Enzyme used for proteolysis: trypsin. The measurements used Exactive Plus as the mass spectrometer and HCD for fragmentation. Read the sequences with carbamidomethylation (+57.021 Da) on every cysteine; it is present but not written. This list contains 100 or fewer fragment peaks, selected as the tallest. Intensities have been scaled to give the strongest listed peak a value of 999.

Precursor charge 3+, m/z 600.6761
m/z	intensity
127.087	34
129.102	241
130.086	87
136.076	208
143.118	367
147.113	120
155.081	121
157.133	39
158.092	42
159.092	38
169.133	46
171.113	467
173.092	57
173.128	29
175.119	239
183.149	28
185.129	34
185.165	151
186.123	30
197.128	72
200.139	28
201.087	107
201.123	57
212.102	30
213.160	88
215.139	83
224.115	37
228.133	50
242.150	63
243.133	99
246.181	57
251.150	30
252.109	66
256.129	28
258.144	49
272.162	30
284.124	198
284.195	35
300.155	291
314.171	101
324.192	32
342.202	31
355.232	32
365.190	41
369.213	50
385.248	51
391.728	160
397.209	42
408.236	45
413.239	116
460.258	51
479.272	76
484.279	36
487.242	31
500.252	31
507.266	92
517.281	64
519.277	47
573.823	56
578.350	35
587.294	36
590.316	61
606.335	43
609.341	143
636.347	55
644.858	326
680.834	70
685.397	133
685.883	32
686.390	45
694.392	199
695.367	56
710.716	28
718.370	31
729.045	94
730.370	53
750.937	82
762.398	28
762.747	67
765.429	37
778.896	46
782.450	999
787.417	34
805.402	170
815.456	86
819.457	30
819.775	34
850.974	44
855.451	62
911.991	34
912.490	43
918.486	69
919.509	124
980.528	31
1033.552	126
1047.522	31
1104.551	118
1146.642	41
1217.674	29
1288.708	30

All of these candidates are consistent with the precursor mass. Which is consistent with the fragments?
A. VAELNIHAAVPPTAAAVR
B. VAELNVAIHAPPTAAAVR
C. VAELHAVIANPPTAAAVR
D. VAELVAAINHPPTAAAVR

D, namely VAELVAAINHPPTAAAVR. Looking at matched b and y ions, we get 13 for A, 11 for B, 12 for C and 21 for D.

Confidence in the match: 99%
Fragment annotation: 143.12 a2, 155.08 internal TA-H2O, 157.13 internal AI-CO, 158.09 y1-NH3, 171.11 b2, 173.09 internal TA, 175.12 y1, 185.13 internal AI, 185.17 internal LV-CO, 200.14 internal IN-CO, 201.09 internal AE, 213.16 internal LV, 215.14 internal EL-CO, 224.12 internal NH-CO, 228.13 internal IN, 242.15 internal VAA, 243.13 internal EL, 252.11 internal NH, 272.16 a3, 284.20 internal LVA, 300.16 b3, 314.17 internal AEL, 324.19 internal ELV-H2O, 342.20 internal ELV, 355.23 internal LVAA, 365.19 internal INH, 391.73 y8^2, 413.24 b4, 460.26 y9^2, 517.28 y10^2, 573.82 y11^2, 609.34 y12^2, 636.35 y13-NH3^2, 644.86 y13^2, 685.40 y7, 685.88 y14-NH3^2, 686.39 y14-NH3^2 isotope, 694.39 y14^2, 750.94 y15^2, 765.43 y8-NH3, 782.45 y8, 815.46 y16^2, 850.97 y17^2, 919.51 y9, 1033.55 y10, 1146.64 y11, 1217.67 y12, 1288.71 y13